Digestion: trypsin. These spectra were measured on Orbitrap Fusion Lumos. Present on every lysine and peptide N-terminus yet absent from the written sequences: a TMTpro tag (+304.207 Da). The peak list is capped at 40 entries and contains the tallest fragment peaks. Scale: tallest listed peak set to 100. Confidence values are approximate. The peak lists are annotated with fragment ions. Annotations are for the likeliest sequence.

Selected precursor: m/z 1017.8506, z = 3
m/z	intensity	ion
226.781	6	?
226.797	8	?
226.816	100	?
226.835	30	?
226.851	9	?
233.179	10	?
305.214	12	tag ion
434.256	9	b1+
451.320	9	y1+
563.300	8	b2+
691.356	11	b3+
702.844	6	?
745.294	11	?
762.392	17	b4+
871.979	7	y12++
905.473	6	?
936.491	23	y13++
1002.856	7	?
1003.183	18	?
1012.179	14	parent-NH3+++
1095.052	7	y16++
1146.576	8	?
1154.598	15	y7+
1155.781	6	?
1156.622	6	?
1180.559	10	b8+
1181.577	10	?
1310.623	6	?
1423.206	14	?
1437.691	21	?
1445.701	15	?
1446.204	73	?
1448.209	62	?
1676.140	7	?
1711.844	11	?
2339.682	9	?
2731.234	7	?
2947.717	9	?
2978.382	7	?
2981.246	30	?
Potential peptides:
  T[Formyl]EQATTTDELAFTRPYGEQEK | low
Precursor neutral mass: 3050.530 Da